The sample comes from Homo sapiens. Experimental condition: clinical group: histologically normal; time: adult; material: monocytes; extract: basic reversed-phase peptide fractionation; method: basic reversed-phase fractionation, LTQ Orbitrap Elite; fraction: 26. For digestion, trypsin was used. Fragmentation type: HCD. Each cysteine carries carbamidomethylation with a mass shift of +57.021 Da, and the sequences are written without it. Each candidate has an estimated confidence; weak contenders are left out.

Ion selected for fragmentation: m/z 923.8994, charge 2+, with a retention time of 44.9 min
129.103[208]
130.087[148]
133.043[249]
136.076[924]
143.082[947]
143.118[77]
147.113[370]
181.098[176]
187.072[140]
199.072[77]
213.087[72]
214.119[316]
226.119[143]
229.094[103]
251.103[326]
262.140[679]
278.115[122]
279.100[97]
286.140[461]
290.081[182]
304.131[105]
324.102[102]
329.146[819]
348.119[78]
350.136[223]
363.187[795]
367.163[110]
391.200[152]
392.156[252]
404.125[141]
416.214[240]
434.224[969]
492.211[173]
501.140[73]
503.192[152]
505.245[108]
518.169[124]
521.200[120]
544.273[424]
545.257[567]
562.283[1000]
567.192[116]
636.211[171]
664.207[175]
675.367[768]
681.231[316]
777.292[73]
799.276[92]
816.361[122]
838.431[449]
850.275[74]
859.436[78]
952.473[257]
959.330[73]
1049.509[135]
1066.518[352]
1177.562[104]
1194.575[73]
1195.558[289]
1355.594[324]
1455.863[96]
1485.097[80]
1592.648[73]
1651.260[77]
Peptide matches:
#1 (carb)-VADYCENNYIQATDK	99%
PTMs: carbamylation on the N-terminus
Molecular formula: C77H115N21O30S
Error: +0.2 ppm
Explained intensity: 79%
Bond coverage: 14 of 14
From protein: Abl interactor 1 (ABI1, Q8IZP0)
Measured neutral mass: 1845.784 Da
Annotation: 129.103 is y1-H2O, 130.087 is y1-NH3, 133.043 is imm C(cam), 136.076 is imm Y, 143.082 is b1, 147.113 is y1, 187.072 is int AD, 214.119 is b2, 229.094 is int NN, 251.103 is int DY-CO, 262.140 is y2, 278.115 is int NY, 279.100 is int DY, 290.081 is int CE, 324.102 is int YC, 329.146 is b3, 350.136 is int ADY, 363.187 is y3, 391.200 is int NYI, 392.156 is int NNY, 404.125 is int CEN, 416.214 is y4-H2O, 434.224 is y4, 492.211 is b4, 518.169 is int CENN, 521.200 is int ENNY, 544.273 is y5-H2O, 545.257 is y5-NH3, 562.283 is y5, 675.367 is y6, 838.431 is y7, 952.473 is y8, 1066.518 is y9, 1195.558 is y10, 1355.594 is y11